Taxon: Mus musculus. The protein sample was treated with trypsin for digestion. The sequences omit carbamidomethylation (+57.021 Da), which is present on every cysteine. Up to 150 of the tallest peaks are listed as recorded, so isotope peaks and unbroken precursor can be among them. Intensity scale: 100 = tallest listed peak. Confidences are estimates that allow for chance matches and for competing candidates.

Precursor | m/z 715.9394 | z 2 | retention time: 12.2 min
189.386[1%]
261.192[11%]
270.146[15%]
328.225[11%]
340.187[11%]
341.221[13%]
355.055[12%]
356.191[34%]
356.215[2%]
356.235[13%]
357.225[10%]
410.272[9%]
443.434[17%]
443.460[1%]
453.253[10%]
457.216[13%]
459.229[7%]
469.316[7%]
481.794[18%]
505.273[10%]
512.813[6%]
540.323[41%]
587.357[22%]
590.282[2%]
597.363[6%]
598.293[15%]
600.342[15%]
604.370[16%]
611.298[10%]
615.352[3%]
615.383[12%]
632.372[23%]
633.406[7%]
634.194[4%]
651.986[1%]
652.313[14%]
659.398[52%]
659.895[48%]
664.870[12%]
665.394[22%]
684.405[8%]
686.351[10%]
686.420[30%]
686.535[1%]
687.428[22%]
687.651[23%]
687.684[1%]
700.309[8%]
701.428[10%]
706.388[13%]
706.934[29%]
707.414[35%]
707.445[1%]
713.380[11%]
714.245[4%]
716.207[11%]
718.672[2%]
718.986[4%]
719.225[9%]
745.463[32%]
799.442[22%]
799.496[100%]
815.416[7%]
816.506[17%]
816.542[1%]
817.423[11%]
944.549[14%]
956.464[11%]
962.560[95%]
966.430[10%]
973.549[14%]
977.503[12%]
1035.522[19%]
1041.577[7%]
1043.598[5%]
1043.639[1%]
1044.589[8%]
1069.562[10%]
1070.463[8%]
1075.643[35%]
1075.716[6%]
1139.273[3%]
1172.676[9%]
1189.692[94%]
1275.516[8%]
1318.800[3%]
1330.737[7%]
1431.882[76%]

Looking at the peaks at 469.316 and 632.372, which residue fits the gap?
Delta = 163.056; match: tyrosine (Y) (residue mass 163.063).

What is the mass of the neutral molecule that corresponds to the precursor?
Evaluating 2 × (m/z − 1.00728) gives 1429.864 Da.

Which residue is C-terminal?
Residue: lysine (K).

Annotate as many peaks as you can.
799.496 [y7]; 962.560 [y8]; 1189.692 [y10]; 659.398 [y11^2+]; 659.895 [y11^2+ M+1]; 1075.643 [y9]; 707.414 [prec-NH3^2+]; 356.191 [QNL internal]; 745.463 [b6]; 686.420 [y6]; 706.934 [prec-H2O^2+]; 632.372 [b5]; 687.428 [y6 M+1]; 481.794 [y8^2+]; 816.506 [b7]; 944.549 [b8]; 356.235 [b3]; 341.221 [NLL internal]; 615.383 [y5]; 1172.676 [y10-NH3]; 469.316 [b4]; 1041.577 [b9-NH3]; 615.352 [b5-NH3]

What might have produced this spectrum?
{"LKNLYLAQNLLK": "almost certain, 99%"}